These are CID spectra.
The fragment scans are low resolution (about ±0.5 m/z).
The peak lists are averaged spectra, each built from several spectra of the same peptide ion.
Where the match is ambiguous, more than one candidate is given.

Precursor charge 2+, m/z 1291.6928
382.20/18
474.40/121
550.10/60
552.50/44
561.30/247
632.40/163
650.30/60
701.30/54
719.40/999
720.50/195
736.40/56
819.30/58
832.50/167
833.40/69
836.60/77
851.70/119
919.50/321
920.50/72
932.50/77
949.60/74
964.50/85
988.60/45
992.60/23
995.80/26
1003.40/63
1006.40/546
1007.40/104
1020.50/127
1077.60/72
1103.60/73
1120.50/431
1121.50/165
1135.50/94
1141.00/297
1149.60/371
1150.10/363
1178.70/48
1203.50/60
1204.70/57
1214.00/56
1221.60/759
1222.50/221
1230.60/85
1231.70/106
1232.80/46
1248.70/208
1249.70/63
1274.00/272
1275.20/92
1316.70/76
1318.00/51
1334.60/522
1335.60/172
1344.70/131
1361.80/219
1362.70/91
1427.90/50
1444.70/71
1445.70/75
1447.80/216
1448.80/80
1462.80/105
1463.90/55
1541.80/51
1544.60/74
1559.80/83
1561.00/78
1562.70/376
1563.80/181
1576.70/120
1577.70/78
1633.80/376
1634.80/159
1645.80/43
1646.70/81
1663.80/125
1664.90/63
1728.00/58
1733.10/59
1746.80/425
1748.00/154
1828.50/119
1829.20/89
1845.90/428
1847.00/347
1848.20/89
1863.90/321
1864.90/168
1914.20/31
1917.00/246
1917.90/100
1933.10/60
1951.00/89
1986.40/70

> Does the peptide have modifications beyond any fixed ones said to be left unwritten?
None.

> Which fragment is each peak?
474.40 -> y4 | 561.30 -> y5 | 632.40 -> y6 | 719.40 -> y7 | 832.50 -> y8 | 919.50 -> y9 | 1006.40 -> y10 | 1120.50 -> y11 | 1221.60 -> y12 | 1334.60 -> y13 | 1447.80 -> y14 | 1562.70 -> y15 | 1633.80 -> y16 | 1746.80 -> y17 | 1845.90 -> y18 | 1917.00 -> y19 | 1149.60 -> y23++ | 382.20 -> b4 | 836.60 -> b9 | 949.60 -> b10 | 1020.50 -> b11 | 1135.50 -> b12 | 1248.70 -> b13 | 1361.80 -> b14 | 1462.80 -> b15 | 1576.70 -> b16 | 1663.80 -> b17 | 1863.90 -> b19 | 1951.00 -> b20 | 701.30 -> y7-H2O | 988.60 -> y10-H2O | 1103.60 -> y11-NH3 | 1203.50 -> y12-H2O | 1316.70 -> y13-H2O | 550.10 -> b6-NH3 | 819.30 -> b9-NH3 | 932.50 -> b10-NH3 | 1003.40 -> b11-NH3 | 1230.60 -> b13-H2O | 1231.70 -> b13-NH3 | 1344.70 -> b14-NH3 | 1444.70 -> b15-H2O | 1445.70 -> b15-NH3 | 1559.80 -> b16-NH3 | 1645.80 -> b17-H2O | 1646.70 -> b17-NH3 | 1933.10 -> b20-H2O | 992.60 -> a11 | 720.50 -> y7 M+1 | 833.40 -> y8 M+1 | 920.50 -> y9 M+1 | 1007.40 -> y10 M+1 | 1121.50 -> y11 M+1 | 1204.70 -> y12-H2O M+1 | 1222.50 -> y12 M+1 | 1232.80 -> b13-NH3 M+1 | 1249.70 -> b13 M+1 | 1335.60 -> y13 M+1 | 1362.70 -> b14 M+1 | 1448.80 -> y14 M+1 | 1463.90 -> b15 M+1 | 1561.00 -> b16-NH3 M+1 | 1563.80 -> y15 M+1 | 1577.70 -> b16 M+1 | 1634.80 -> y16 M+1 | 1664.90 -> b17 M+1 | 1748.00 -> y17 M+1 | 1847.00 -> y18 M+1 | 1864.90 -> b19 M+1 | 1917.90 -> y19 M+1

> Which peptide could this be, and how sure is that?
NAVPNAVAVLADILTNSSISASAVER (near certain)